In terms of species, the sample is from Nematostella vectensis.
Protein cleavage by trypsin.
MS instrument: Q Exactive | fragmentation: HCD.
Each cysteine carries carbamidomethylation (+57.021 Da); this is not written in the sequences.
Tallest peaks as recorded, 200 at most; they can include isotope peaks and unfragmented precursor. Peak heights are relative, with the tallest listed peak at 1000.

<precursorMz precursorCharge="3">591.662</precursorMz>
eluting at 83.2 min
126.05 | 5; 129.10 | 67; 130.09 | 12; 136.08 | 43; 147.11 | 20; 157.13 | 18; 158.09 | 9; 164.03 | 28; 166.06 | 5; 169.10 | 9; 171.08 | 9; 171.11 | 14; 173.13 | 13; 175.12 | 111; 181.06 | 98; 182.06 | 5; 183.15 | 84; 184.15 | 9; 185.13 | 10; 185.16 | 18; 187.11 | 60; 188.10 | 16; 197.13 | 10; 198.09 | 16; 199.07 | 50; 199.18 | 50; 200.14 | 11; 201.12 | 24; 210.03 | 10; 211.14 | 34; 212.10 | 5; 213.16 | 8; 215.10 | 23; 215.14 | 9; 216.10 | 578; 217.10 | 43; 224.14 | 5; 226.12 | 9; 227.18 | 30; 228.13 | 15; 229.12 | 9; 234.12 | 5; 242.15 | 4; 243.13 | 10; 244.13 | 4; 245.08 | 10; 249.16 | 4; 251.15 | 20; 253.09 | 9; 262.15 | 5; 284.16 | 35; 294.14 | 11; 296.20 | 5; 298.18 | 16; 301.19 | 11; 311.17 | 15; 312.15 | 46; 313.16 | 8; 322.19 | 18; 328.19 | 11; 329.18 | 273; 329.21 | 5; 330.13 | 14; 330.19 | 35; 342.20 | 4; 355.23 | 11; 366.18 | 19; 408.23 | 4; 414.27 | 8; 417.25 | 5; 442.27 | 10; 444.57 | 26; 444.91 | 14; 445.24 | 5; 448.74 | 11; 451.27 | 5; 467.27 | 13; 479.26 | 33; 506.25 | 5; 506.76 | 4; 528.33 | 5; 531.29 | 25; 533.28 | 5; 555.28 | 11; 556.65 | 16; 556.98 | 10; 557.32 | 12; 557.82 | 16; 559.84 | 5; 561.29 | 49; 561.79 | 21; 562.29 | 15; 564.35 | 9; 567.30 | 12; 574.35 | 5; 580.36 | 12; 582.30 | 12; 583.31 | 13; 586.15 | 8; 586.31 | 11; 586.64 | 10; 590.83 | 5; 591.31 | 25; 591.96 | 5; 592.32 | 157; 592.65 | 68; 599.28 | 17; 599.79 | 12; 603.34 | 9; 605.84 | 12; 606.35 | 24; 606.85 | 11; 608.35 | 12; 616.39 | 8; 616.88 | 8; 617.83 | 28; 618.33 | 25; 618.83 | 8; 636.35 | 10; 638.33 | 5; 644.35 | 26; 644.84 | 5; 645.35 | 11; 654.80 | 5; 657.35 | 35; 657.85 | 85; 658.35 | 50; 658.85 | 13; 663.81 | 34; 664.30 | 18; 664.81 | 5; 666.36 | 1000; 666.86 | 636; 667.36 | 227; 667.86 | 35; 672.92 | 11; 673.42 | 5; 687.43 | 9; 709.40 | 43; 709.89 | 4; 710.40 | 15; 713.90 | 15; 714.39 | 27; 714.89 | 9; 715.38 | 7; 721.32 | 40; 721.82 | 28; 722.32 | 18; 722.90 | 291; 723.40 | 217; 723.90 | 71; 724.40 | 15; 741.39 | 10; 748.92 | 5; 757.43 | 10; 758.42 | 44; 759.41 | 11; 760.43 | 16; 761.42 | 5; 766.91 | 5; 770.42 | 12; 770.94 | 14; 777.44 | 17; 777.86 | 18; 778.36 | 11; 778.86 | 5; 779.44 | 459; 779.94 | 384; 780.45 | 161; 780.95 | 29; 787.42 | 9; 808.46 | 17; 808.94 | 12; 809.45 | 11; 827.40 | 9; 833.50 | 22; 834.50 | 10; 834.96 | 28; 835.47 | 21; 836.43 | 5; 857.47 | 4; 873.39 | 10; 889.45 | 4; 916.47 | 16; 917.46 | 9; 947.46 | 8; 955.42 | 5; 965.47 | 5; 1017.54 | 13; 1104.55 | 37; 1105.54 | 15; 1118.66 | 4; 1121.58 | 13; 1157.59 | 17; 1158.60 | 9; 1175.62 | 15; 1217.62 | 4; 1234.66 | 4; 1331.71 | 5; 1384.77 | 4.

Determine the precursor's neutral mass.
Using (m/z − 1.00728) × 3, the mass is 1771.964 Da.

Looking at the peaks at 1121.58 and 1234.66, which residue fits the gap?
The residue mass of leucine or isoleucine (L/I) is 113.08, which matches the gap of 113.08.

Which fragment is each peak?
158.09 → y1-NH3
173.13 → int IS-CO
175.12 → y1
183.15 → int LP-CO
184.15 → int LP-CO M+1
188.10 → a2
197.13 → int TL-H2O
198.09 → b2-H2O
199.07 → b2-NH3
199.18 → int LL-CO
201.12 → int IS
211.14 → int LP
215.14 → int TL
216.10 → b2
217.10 → b2 M+1
227.18 → int LL
242.15 → int QL
298.18 → int PIS
301.19 → a3
311.17 → b3-H2O
312.15 → b3-NH3
313.16 → b3-NH3 M+1
329.18 → b3
330.19 → b3 M+1
355.23 → int QLL
414.27 → a4
442.27 → b4
528.33 → y4-NH3
555.28 → int PISQE
561.29 → y9 2+
561.79 → y9 2+ M+1
562.29 → y9 2+ M+2
617.83 → y10 2+
618.33 → y10 2+ M+1
618.83 → y10 2+ M+2
657.35 → y11-H2O 2+
657.85 → y11-NH3 2+
658.35 → y11-NH3 2+ M+1
658.85 → y11-NH3 2+ M+2
666.36 → y11 2+
666.86 → y11 2+ M+1
667.36 → y11 2+ M+2
667.86 → y11 2+ M+3
714.39 → y12-NH3 2+
722.90 → y12 2+
723.40 → y12 2+ M+1
723.90 → y12 2+ M+2
724.40 → y12 2+ M+3
770.94 → y13-NH3 2+
777.44 → y6
779.44 → y13 2+
779.94 → y13 2+ M+1
780.45 → y13 2+ M+2
780.95 → y13 2+ M+3
834.96 → y14-NH3 2+
835.47 → y14-NH3 2+ M+1
1104.55 → y9-NH3
1105.54 → y9-NH3 M+1
1121.58 → y9
1217.62 → y10-NH3
1234.66 → y10
1331.71 → y11

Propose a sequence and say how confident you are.
SQLLPISQETMTLRR
Confidence: 99%

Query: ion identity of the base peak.
The peak at m/z 666.36 is assigned to y11 2+, which represents the last 11 residues (PISQETMTLRR), charge 2+.

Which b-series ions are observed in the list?
b2, b3 and b4.